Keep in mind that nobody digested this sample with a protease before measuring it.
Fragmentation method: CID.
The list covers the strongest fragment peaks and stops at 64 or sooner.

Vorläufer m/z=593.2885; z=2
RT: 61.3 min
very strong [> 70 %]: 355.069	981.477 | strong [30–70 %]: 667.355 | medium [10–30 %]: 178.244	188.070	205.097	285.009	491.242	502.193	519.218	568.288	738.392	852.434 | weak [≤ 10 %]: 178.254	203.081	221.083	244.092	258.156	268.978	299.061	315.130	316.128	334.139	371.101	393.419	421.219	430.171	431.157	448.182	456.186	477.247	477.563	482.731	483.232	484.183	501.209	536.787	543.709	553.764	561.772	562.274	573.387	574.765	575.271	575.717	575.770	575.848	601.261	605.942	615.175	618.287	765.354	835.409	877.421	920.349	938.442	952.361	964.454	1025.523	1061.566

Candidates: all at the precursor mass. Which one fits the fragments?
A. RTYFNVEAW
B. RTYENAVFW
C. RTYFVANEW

RTYFVANEW, candidate C.

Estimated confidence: almost certain
Assigned peaks: {"y1": 205.097, "internal-NE": 244.092, "b2": 258.156, "internal-ANE": 315.130, "y2-H2O": 316.128, "y2": 334.139, "b3": 421.219, "y3-H2O": 430.171, "y3-NH3": 431.157, "y3": 448.182, "b8-NH3++": 482.731, "b8++": 491.242, "y4-H2O": 501.209, "y4-NH3": 502.193, "y4": 519.218, "b4": 568.288, "y5-NH3": 601.261, "y5": 618.287, "b5": 667.355, "b6": 738.392, "y6": 765.354, "b7-NH3": 835.409, "b7": 852.434, "b8-NH3": 964.454, "b8": 981.477}